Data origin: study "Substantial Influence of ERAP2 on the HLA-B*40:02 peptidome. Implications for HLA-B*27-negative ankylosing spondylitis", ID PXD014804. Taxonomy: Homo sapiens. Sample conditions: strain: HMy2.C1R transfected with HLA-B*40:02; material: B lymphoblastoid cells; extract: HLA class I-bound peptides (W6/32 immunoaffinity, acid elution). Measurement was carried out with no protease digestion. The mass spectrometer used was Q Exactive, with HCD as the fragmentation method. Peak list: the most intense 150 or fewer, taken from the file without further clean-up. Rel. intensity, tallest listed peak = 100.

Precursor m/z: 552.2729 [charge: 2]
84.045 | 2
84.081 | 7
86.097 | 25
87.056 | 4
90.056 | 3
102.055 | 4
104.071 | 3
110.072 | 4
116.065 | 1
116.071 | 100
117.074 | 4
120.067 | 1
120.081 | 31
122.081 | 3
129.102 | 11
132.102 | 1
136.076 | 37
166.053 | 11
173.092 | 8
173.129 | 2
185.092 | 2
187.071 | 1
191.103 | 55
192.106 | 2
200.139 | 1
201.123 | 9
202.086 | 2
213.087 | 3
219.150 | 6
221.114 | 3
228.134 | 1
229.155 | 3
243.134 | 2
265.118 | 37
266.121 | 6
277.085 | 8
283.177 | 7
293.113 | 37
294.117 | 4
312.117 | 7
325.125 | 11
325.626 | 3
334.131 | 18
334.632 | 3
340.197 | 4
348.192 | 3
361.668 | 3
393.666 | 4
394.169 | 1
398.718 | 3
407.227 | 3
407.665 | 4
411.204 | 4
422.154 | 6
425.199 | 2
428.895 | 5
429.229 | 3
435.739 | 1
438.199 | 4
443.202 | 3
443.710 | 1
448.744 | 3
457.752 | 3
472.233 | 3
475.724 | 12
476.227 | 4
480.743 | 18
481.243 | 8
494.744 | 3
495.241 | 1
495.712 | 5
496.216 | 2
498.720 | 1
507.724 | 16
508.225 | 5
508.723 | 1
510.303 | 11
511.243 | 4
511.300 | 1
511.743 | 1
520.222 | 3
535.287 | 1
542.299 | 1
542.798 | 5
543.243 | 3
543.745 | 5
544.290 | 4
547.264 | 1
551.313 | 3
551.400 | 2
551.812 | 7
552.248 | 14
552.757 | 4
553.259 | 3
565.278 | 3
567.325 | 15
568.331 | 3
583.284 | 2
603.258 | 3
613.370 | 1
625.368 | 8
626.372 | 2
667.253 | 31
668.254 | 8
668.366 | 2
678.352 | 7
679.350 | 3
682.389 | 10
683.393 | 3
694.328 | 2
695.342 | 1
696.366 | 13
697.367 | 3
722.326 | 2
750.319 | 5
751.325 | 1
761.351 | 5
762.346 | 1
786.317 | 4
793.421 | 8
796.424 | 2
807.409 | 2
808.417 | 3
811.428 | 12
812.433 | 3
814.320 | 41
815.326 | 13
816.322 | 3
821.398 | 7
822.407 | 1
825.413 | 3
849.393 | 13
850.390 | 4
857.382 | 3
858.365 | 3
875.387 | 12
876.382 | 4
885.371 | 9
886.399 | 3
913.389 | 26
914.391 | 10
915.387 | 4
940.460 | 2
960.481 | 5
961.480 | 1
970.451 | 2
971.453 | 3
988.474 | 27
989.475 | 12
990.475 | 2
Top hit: YEEGPGKNLP 0.99
PTMs: none; Theoretical neutral mass: 1102.5295 Da; Precursor mass error: +1.6 ppm; Matched intensity: 39%; Cleavages seen: 6 of 9; Protein's organism: Homo sapiens; Precursor neutral mass: 1102.531 Da
Peak annotations:
m/z 84.045: imm(E-H2O)
m/z 84.081: imm(K-NH3)
m/z 86.097: imm(L/I)
m/z 87.056: imm(N)
m/z 102.055: imm(E)
m/z 116.071: y1
m/z 117.074: y1 M+1
m/z 136.076: imm(Y)
m/z 229.155: y2
m/z 265.118: a2
m/z 266.121: a2 M+1
m/z 283.177: int(PGK)
m/z 293.113: b2
m/z 294.117: b2 M+1
m/z 340.197: int(GPGK)
m/z 422.154: b3
m/z 438.199: b8^2
m/z 494.744: b9^2
m/z 495.241: b9^2 M+1
m/z 510.303: int(PGKNL)
m/z 625.368: y6
m/z 626.372: y6 M+1
m/z 682.389: y7
m/z 683.393: y7 M+1
m/z 761.351: b7
m/z 793.421: y8-H2O
m/z 811.428: y8
m/z 812.433: y8 M+1
m/z 857.382: b8-H2O
m/z 858.365: b8-NH3
m/z 875.387: b8
m/z 960.481: a9
m/z 961.480: a9 M+1
m/z 970.451: b9-H2O
m/z 971.453: b9-NH3
m/z 988.474: b9
m/z 989.475: b9 M+1
m/z 990.475: b9 M+2